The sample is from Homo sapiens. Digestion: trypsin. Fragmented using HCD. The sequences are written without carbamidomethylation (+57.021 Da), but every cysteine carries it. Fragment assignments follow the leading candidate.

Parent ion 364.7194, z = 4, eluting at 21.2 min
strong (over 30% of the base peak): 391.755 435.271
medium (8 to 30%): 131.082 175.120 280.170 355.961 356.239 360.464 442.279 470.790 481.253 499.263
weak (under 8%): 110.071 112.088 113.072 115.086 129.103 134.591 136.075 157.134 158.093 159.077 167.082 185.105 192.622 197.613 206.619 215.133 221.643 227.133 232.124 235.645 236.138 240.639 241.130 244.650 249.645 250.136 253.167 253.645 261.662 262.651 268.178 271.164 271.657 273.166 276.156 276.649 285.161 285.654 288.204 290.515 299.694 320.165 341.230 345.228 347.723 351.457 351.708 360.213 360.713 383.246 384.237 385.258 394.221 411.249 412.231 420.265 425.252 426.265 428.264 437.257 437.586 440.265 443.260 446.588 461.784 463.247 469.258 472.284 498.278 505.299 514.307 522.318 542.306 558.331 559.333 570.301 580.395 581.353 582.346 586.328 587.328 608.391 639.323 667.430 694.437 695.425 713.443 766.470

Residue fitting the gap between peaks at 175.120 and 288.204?
A residue mass of 113.084, that of leucine or isoleucine (L/I), matches the observed gap of 113.084.

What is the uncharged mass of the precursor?
Take the m/z, subtract 1.00728, multiply what remains by 4, and you get 1454.848 Da.

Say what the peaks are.
435.27 y8^2; 391.76 y7^2; 470.79 y9^2; 356.24 y6^2; 442.28 y4; 499.26 b5-NH3; 175.12 y1; 360.46 precursor-NH3^4; 131.08 internal SA-CO; 570.30 b6-NH3; 360.71 precursor-NH3^4 13C; 443.26 y13^3; 514.31 y10^2; 694.44 y6-NH3; 412.23 b4-NH3; 426.27 y8-H2O^2; 581.35 y5-NH3; 159.08 internal SA; 250.14 b5-NH3^2; 498.28 b5-H2O; 428.26 internal SALR; 425.25 y4-NH3; 268.18 b2-NH3; 461.78 y9-H2O^2; 587.33 b6; 285.16 b6-H2O^2; 505.30 y10-H2O^2; 299.69 y5^2; 112.09 imm. R-NH3; 206.62 b4-NH3^2; 559.33 a6; 249.65 b5-H2O^2; 411.25 b4-H2O; 158.09 y1-NH3; 215.13 b4^2; 221.64 y4^2; 586.33 y12^2; 345.23 y3; 341.23 internal ALR; 288.20 y2; 290.52 y8^3; 285.65 b6-NH3^2; 383.25 y7-NH3^2; 347.72 y6-NH3^2; 360.21 precursor-H2O^4; 134.59 b2-NH3^2

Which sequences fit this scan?
KRGSSASALRPGLR (prob. 99%)

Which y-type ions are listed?
y1, y2, y3, y4, y5, y6, y7, y8, y9, y10, y12 and y13.

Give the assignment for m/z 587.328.
The peak at m/z 587.328 is assigned to b6, which represents the first 6 residues (KRGSSA), charge 1+.